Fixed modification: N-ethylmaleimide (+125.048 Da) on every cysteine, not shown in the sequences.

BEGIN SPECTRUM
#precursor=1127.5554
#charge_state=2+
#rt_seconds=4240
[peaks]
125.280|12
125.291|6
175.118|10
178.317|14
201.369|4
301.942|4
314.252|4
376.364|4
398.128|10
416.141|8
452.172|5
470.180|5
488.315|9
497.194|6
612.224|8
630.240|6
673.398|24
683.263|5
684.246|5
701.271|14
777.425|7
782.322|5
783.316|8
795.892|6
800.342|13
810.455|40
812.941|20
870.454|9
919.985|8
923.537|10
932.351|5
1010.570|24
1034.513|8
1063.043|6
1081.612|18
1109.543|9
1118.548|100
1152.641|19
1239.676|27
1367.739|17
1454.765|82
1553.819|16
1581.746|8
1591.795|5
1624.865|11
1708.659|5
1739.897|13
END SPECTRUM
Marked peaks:
y1 +R	175.118
y4 +TLV	488.315
y6 +GQ	673.398
y7 +H	810.455
y8 +I	923.537
y9 +S	1010.570
y10 +A	1081.612
y11 +A	1152.641
y12 +S	1239.676
y13 +Q	1367.739
y14 +S	1454.765
y15 +V	1553.819
y15^2	777.425
y16 +A	1624.865
y16^2	812.941
y17 +D	1739.897
y17^2	870.454
y18^2 +V	919.985
y20^2 +ND	1034.513
y21^2 +G	1063.043
b4	416.141
b6 +VD	630.240
b7 +A	701.271
b8 +V	800.342
b4-H2O	398.128
b5-H2O	497.194
b6-H2O	612.224
b7-H2O	683.263
b7-NH3	684.246
b8-H2O	782.322
b8-NH3	783.316
precursor-H2O^2	1118.548
Top candidate: EGNDVDAVSQSAASIHGQTLVR
Est. probability: 99%
Bonds covered: 17 of 21; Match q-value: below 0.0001; Measured neutral mass: 2253.096 Da; Termini: one end was not made by the enzyme; Residues whose order the peaks leave open: N3-D4, G17-Q18, T19-V21

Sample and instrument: Organisms in this study: Yarrowia lipolytica and Rhodotorula toruloides. The sample: strain: IFO0880; material: cells; method: label-free data-dependent acquisition, Orbitrap Fusion Lumos. Enzyme used for proteolysis: trypsin. Precursor fragmentation: HCD.